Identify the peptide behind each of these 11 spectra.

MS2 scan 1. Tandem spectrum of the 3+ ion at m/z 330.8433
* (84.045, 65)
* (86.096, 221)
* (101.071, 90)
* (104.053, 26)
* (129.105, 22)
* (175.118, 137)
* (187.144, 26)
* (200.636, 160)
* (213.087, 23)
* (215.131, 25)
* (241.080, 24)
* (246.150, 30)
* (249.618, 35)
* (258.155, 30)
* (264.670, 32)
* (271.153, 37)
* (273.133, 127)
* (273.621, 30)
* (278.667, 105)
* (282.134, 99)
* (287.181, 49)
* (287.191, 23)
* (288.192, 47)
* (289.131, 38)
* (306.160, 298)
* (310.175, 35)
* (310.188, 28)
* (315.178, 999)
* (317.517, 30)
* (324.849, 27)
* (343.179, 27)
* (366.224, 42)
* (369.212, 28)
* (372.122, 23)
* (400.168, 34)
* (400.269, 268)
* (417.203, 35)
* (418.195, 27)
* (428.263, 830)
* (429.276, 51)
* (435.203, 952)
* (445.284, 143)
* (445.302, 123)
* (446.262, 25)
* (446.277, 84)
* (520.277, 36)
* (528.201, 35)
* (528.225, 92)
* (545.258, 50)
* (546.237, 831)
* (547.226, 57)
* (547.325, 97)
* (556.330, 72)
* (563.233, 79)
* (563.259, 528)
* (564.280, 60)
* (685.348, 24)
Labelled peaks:
175.12  y1
306.16  y2
435.20  y3
563.26  y4
282.13  y4++
258.16  b2
315.18  b3
428.26  b4
556.33  b5
278.67  b5++
343.18  b6++
289.13  y2-NH3
545.26  y4-H2O
546.24  y4-NH3
273.13  y4-H2O++
273.62  y4-NH3++
287.18  a3
400.27  a4
84.05  immonium E-H2O
86.10  immonium L/I
101.07  immonium Q
104.05  immonium M
Peptide matches:
1. RTGIQEMR (99%)

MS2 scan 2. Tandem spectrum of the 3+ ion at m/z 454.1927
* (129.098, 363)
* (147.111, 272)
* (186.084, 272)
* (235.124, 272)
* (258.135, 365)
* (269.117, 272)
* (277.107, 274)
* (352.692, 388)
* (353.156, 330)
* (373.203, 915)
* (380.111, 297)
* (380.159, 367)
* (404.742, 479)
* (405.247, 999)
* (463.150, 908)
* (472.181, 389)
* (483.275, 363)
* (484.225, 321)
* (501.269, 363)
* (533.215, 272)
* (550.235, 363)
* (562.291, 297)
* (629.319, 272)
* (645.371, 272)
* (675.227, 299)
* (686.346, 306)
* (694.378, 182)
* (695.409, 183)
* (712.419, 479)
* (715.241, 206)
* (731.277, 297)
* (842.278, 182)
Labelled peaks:
147.11  y1
373.20  y3
501.27  y4
629.32  y5
686.35  y6
463.15  b4
675.23  b6
Peptide matches:
1. M(ox)EADPDGQQPEK (99%)

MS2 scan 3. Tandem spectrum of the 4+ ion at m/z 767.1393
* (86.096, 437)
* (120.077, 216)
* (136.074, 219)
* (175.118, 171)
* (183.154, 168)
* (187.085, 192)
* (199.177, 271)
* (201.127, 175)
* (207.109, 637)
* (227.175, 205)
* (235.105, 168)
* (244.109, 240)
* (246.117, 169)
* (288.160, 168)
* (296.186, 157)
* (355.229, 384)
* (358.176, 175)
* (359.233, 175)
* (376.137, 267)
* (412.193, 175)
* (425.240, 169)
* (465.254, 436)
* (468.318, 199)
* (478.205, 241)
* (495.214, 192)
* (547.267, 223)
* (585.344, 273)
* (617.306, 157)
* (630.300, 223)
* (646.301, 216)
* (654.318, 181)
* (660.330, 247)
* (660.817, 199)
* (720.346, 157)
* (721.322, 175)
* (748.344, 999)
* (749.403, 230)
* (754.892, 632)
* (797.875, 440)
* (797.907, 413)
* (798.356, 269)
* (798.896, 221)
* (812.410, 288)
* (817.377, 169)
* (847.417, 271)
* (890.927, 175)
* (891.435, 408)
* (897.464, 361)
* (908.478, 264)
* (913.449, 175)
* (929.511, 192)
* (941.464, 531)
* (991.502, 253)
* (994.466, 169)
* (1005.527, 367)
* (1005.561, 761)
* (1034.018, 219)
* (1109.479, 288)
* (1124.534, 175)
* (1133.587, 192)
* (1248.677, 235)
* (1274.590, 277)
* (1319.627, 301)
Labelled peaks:
175.12  y1
359.23  y3
585.34  y5
929.51  y8
465.25  y8++
646.30  y11++
748.34  y13++
797.88  y14++
847.42  y15++
890.93  y16++
941.46  y17++
227.18  b2
355.23  b3
468.32  b4
199.18  a2
86.10  immonium L/I
Peptide matches:
1. LLQISPSSGTTVTSVVGFSC(cam)DGMRPEAIR (90%)

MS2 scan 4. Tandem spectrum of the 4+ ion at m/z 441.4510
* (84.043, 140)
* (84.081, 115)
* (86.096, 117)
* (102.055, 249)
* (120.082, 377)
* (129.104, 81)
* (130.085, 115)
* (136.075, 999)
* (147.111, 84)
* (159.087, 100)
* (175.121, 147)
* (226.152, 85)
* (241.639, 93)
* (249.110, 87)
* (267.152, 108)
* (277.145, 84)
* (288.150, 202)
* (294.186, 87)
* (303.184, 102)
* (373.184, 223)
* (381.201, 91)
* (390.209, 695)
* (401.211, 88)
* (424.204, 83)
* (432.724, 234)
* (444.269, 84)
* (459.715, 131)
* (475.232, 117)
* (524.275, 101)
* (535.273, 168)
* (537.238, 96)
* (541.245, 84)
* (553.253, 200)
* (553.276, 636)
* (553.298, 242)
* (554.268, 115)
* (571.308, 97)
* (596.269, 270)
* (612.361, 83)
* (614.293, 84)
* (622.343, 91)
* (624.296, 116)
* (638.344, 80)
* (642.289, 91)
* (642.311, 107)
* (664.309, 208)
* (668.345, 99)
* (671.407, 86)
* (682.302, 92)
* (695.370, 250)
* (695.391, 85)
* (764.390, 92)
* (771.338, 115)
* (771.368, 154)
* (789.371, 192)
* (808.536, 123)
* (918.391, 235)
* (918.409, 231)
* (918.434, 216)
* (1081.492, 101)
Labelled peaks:
175.12  y1
390.21  y3
553.28  y4
277.15  y4++
682.30  y5
541.25  b5
642.29  b6
789.37  b7
918.41  b8
459.72  b8++
1081.49  b9
373.18  y3-NH3
535.27  y4-H2O
664.31  y5-H2O
624.30  b6-H2O
771.37  b7-H2O
102.06  immonium E
120.08  immonium F
136.08  immonium Y
Peptide matches:
1. FAQHGTFEYEYSQR (99%)

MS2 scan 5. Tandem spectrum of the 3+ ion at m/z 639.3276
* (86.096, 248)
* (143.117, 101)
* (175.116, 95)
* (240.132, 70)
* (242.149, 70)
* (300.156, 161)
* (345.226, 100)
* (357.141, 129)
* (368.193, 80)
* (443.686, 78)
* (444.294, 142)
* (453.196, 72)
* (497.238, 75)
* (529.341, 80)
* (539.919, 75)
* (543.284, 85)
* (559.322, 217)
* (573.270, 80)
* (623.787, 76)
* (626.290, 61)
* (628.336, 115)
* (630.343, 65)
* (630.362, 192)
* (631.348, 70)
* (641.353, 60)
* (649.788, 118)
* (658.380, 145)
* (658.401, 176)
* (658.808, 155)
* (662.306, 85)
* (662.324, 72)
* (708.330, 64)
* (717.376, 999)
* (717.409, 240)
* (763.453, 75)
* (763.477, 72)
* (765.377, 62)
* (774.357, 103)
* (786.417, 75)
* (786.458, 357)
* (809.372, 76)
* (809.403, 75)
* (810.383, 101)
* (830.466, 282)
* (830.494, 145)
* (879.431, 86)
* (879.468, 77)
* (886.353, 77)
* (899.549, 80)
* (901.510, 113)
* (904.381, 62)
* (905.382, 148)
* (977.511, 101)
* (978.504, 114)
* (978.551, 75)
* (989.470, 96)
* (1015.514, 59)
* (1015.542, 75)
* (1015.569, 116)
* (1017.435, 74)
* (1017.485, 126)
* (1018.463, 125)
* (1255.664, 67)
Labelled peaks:
175.12  y1
630.36  y5
786.46  y6
899.55  y7
809.40  y13++
242.15  b2
1017.44  b9
86.10  immonium L/I
Peptide matches:
1. LQGVQSEC(cam)DLRVQEVR (90%)

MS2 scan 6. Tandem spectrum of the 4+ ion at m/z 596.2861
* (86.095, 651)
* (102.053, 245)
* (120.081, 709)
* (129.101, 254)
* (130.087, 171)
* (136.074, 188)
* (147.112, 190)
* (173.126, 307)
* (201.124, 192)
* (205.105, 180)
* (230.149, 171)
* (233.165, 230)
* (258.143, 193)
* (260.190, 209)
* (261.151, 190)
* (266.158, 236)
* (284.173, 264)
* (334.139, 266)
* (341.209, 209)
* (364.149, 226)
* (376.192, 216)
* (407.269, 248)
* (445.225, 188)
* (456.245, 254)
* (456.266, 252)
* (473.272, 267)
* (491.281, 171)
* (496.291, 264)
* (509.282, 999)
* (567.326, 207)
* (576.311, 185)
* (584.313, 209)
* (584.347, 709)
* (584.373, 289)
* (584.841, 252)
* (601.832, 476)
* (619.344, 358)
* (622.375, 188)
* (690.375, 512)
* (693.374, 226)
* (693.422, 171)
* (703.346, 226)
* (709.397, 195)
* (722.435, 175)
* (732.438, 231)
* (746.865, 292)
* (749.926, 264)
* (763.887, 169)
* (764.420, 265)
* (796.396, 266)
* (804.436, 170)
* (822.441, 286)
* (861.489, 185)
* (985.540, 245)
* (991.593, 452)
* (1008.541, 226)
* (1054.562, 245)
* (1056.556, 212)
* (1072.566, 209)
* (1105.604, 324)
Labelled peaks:
147.11  y1
284.17  y2
509.28  y4
622.38  y5
822.44  y7
1072.57  y9
703.35  y12++
746.87  y13++
201.12  b2
576.31  b5
130.09  y1-NH3
804.44  y7-H2O
173.13  a2
334.14  int(FDA)
364.15  int(FES)
376.19  int(IFD)
86.10  immonium L/I
120.08  immonium F
136.07  immonium Y
Peptide matches:
1. LSIFDANESGFESYEALPQHK (90%)

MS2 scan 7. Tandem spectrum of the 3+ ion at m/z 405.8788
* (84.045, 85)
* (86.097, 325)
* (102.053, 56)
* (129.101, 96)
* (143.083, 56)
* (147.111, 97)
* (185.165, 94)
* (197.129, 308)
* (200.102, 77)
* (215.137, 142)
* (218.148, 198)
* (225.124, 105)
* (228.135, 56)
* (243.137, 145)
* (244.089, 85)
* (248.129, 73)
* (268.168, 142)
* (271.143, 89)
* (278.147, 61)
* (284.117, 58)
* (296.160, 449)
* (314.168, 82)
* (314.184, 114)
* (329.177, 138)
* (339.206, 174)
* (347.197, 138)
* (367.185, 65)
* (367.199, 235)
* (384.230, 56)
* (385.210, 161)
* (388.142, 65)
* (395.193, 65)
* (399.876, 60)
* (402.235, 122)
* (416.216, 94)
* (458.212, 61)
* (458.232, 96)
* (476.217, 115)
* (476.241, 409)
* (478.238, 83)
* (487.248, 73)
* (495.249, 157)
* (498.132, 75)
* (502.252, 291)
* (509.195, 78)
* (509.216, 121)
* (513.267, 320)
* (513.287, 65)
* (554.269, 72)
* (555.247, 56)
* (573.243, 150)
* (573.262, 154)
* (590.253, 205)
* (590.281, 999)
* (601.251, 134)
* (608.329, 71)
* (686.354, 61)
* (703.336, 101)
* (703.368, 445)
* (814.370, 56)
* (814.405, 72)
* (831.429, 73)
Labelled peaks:
147.11  y1
218.15  y2
347.20  y3
476.24  y4
590.28  y5
703.37  y6
831.43  y7
416.22  y7++
487.25  y9++
243.14  b2
314.17  b3
385.21  b4
513.27  b5
129.10  y1-H2O
329.18  y3-H2O
458.23  y4-H2O
573.24  y5-NH3
814.41  y7-NH3
478.24  y9-H2O++
225.12  b2-H2O
296.16  b3-H2O
367.20  b4-H2O
495.25  b5-H2O
608.33  b6-H2O
102.05  a1
215.14  a2
399.88  prec-H2O+++
143.08  int(AA)
200.10  int(AQ)
228.14  int(LN)
271.14  int(AAQ)
84.05  immonium E-H2O
86.10  immonium L/I
Peptide matches:
1. ELAAQLNEEAK (99%)

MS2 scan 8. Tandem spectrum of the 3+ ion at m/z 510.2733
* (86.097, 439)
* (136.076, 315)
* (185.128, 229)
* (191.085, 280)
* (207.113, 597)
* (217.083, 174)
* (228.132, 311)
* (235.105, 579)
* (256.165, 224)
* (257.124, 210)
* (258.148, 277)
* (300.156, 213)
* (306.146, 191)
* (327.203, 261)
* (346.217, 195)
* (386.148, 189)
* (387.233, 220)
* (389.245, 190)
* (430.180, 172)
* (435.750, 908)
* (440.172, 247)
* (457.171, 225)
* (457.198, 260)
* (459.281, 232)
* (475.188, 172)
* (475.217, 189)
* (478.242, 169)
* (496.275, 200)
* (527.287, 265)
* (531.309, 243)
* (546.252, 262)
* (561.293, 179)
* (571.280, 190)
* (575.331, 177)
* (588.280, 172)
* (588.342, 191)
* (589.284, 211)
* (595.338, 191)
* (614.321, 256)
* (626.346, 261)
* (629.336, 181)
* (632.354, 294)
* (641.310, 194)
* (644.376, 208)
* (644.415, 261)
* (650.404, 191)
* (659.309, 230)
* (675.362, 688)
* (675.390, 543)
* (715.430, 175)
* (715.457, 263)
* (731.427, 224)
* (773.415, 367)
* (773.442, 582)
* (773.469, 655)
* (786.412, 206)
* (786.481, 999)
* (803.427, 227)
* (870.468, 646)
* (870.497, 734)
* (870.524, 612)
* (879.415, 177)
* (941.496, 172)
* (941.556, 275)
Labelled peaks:
575.33  y5
773.44  y7
870.50  y8
435.75  y8++
475.19  b6
588.28  b7
659.31  b8
258.15  y2-H2O
386.15  b5-H2O
641.31  b8-H2O
191.09  a2
256.17  int(AAI)
257.12  int(GGAA)
327.20  int(AAIA)
496.28  int(PPTSL)
86.10  immonium L/I
Peptide matches:
1. SMGGAAIAPPTSLVEK (90%)

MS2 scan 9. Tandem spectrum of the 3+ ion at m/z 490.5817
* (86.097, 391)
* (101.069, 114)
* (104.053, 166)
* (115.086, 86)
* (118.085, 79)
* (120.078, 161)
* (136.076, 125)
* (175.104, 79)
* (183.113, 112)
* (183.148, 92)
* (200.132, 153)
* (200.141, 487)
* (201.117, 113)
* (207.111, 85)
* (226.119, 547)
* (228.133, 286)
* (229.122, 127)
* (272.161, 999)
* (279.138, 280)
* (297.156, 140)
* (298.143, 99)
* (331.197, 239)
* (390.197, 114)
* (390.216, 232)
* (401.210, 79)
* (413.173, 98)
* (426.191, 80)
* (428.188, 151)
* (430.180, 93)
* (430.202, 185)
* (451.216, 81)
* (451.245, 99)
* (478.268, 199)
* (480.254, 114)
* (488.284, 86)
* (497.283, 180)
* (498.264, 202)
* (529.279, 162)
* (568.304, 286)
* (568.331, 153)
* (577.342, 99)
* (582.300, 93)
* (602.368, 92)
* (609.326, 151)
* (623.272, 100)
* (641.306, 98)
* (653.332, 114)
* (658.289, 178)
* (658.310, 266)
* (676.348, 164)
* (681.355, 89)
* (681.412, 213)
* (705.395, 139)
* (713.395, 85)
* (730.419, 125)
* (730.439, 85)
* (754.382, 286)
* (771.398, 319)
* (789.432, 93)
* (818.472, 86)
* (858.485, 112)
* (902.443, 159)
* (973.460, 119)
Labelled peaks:
118.09  y1
272.16  y3
568.30  y6
228.13  b2
430.20  b4
658.31  b6
771.40  b7
902.44  b8
973.46  b9
480.25  y5-NH3
297.16  b3-H2O
298.14  b3-NH3
413.17  b4-NH3
200.14  a2
86.10  immonium L/I
104.05  immonium M
Peptide matches:
1. NLSDIDLMAPQPGV (99%)

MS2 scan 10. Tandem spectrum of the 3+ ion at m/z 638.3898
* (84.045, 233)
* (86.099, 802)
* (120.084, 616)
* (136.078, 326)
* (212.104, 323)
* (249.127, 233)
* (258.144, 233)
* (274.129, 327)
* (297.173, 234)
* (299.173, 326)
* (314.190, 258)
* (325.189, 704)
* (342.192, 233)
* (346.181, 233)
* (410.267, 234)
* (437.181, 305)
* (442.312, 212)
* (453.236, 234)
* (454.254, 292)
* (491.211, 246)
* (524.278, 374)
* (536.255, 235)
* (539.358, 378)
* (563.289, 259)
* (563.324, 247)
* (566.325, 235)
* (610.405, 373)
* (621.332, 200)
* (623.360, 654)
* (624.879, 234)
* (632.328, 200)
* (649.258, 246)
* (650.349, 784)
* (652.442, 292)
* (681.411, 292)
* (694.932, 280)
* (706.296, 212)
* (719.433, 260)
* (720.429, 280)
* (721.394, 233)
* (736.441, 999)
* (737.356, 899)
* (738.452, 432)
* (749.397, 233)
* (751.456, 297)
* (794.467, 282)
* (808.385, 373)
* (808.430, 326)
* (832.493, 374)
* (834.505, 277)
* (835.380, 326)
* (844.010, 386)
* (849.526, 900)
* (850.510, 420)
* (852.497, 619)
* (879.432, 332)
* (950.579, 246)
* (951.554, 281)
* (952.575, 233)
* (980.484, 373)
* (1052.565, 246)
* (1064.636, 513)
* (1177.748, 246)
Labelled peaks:
442.31  y7++
738.45  y13++
212.10  b2
325.19  b3
314.19  y2-NH3
86.10  immonium L/I
Peptide matches:
1. NPLIASSFSLVKLVLRR (90%)

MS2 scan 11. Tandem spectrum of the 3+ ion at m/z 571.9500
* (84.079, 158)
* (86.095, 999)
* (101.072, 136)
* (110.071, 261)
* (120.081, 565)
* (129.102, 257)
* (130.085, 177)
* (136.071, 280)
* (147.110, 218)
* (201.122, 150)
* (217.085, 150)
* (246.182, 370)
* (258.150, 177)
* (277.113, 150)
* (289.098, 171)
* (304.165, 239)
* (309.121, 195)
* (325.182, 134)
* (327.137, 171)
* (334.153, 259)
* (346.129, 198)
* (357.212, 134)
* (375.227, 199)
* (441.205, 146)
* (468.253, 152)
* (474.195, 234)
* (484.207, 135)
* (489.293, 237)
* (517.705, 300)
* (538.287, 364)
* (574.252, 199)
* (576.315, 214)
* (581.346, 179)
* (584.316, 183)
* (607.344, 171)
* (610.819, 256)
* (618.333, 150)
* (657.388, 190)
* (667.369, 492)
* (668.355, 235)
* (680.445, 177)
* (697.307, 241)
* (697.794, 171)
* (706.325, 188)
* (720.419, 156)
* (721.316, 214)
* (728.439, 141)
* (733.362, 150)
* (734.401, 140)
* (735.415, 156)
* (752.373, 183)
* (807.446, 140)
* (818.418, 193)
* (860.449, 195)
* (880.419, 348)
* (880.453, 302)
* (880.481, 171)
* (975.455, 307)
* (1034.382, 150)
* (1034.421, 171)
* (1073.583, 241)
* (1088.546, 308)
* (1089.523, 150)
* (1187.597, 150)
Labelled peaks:
147.11  y1
489.29  y4
618.33  y5
733.36  y6
880.45  y7
610.82  y10++
334.15  b2
721.32  b5
129.10  y1-H2O
130.09  y1-NH3
258.15  y2-NH3
538.29  y9-NH3++
84.08  immonium K-NH3
86.10  immonium L/I
120.08  immonium F
Peptide matches:
1. FWC(cam)QVIFDETLQK (99%)

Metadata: The sample was prepared from Homo sapiens. Shotgun proteome profiling of a human induced pluripotent stem cell line using a long monolithic silica C18 column without prefractionation. Replicate injections were measured to build a protein database; no experimental comparison is designed. The protease here was trypsin. Instrument = TripleTOF 5600.